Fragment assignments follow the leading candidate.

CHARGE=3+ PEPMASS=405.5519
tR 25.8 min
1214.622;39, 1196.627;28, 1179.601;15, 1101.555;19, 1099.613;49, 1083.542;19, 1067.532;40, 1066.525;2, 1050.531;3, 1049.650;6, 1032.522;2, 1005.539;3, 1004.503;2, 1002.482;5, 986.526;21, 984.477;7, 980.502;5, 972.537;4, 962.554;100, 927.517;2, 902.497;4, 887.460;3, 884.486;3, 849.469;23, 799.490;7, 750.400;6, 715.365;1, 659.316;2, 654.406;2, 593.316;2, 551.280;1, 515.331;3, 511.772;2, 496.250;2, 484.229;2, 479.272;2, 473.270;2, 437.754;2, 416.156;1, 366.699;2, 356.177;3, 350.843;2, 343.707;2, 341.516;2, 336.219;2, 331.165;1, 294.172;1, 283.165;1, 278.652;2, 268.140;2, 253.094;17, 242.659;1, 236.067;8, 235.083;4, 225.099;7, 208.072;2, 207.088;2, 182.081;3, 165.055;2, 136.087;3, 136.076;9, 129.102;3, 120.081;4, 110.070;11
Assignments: 110.070 = H immonium, 136.076 = Y immonium, 225.099 = a(2), 235.083 = b(2)-H2O, 253.094 = b(2), 336.219 = y(5)²⁺, 416.156 = b(3), 473.270 = y(7)-NH3²⁺, 484.229 = b(7)-NH3²⁺, 515.331 = y(4), 654.406 = y(5)-NH3, 799.490 = y(6), 962.554 = y(7), 984.477 = b(7), 1066.525 = b(8)-NH3, 1083.542 = b(8), 1099.613 = y(8)
Ranking:
#1 DHYQRQRVL (prob. 0.99)
Mods: none
Formula: C52H83N19O15
Precursor mass error: +1.9 ppm
Intensity explained: 46%
From protein: Peroxisome proliferator-activated receptor gamma coactivator-related protein 1 (PPRC1, Q5VV67)
Residues: 1525-1533
Observed mass: 1213.634 Da

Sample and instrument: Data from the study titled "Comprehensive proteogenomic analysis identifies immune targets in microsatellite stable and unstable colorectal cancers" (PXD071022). Species sampled: Homo sapiens. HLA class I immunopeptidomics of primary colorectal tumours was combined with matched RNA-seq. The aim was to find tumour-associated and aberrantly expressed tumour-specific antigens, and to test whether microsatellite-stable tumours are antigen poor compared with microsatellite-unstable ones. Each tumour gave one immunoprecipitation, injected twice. Conditions of this sample: material: primary tumor tissue (colon); clinical group: colorectal adenocarcinoma; extract: HLA class I peptides (W6/32 immunoprecipitation). The spectra come from peptides that were not subjected to protease digestion. Instrument = Orbitrap Ascend.